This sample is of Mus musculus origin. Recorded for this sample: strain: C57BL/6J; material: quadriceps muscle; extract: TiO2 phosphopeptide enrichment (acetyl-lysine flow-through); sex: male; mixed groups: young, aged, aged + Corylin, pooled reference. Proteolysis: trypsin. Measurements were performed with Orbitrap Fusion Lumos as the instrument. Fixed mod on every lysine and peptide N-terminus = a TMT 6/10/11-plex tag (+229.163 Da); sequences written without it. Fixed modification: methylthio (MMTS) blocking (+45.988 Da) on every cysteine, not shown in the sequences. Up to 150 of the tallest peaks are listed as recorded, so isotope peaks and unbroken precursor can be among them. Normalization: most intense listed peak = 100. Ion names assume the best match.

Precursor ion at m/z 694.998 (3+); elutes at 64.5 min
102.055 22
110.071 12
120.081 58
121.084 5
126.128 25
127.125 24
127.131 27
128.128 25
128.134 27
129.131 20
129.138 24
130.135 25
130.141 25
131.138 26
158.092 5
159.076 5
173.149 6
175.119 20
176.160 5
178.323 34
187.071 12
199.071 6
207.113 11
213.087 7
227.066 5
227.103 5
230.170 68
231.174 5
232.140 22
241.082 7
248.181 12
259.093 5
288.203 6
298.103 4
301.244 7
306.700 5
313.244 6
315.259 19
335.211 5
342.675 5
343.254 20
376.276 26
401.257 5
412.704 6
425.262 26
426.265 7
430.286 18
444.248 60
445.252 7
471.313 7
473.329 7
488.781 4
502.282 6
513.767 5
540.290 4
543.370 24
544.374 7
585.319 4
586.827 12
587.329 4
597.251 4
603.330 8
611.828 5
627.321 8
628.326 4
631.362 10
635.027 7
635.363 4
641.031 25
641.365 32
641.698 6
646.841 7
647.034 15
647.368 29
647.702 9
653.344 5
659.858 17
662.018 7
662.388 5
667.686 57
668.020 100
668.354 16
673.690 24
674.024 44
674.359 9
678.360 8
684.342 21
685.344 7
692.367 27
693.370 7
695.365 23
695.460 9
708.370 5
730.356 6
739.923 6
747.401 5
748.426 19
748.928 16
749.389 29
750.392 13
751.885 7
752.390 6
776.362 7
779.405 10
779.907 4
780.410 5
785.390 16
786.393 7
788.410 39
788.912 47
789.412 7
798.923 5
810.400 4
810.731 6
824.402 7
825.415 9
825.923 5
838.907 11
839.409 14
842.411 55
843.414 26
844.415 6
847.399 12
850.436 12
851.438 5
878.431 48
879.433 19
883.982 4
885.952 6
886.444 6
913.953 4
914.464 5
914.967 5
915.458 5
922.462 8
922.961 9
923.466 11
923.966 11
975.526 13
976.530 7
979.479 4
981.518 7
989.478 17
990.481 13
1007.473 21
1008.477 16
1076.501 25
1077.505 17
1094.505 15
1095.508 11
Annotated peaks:
175.119  y1 +R
288.203  y2 +I
425.262  y3 +H
540.290  y4 +D
627.321  y5 +S
684.342  y6 +G
342.675  y6^2+
785.390  y7 +T
842.411  y8 +G
989.478  y9 +F
343.254  b1 +L
430.286  b2 +S
543.370  b3 +L
692.367  b4 +C
749.389  b5 +G
878.431  b6 +E
1007.473  b7 +E
1094.505  b8 +S
158.092  y1-NH3
824.402  y8-H2O
412.704  y8-H2O^2+
315.259  a1
850.436  a6
979.479  a7
102.055  imm(E)
110.071  imm(H)
120.081  imm(F)
230.170  whole tag
126.128  tag reporter
127.125  tag reporter
127.131  tag reporter
128.128  tag reporter
128.134  tag reporter
129.131  tag reporter
129.138  tag reporter
130.135  tag reporter
130.141  tag reporter
131.138  tag reporter
121.084  imm(F) iso1
231.174  whole tag iso1
426.265  y3 iso1
544.374  b3 iso1
628.326  y5 iso1
685.344  y6 iso1
693.370  b4 iso1
750.392  b5 iso1
786.393  y7 iso1
843.414  y8 iso1
844.415  y8 iso2
851.438  a6 iso1
879.433  b6 iso1
990.481  y9 iso1
1008.477  b7 iso1
1095.508  b8 iso1
Ranked matches:
#1 LSLCGEESFGTGSDHIR - 99%
Monoisotopic mass: 2081.9713 Da; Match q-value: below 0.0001; Protein: Phosphoglucomutase-1 (Pgm1, Q9D0F9); Taxon: Mus musculus